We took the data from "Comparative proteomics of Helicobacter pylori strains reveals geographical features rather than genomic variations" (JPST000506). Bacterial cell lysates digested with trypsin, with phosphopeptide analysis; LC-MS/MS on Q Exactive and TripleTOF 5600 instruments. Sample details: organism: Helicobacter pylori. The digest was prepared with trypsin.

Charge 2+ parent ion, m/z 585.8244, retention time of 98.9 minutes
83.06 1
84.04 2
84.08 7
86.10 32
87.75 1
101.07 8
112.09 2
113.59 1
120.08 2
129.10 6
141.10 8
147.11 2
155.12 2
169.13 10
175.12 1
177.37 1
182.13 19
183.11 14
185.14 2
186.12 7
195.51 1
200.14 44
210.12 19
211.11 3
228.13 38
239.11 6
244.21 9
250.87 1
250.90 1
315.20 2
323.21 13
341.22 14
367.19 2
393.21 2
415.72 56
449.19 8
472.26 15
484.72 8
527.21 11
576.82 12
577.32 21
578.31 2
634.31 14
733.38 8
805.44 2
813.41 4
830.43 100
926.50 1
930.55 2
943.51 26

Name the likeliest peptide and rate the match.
{"QVLPVK[Carbamidomethyl]NC[Carbamidomethyl]R": "90%"}

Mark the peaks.
175.12: y1
449.19: y3
634.31: y4
733.38: y5
367.19: y5 2+
830.43: y6
415.72: y6 2+
943.51: y7
472.26: y7 2+
228.13: b2
341.22: b3
813.41: y6-NH3
210.12: b2-H2O
211.11: b2-NH3
323.21: b3-H2O
101.07: a1
200.14: a2
576.82: prec-H2O 2+
84.04: imm(Q-NH3)
86.10: imm(L/I)
112.09: imm(R-NH3)

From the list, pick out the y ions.
y1, y3, y4, y5, y6 and y7.

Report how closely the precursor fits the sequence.
Compared with the calculated m/z (585.8242), the error amounts to +0.3 ppm.

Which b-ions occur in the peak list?
b2 and b3.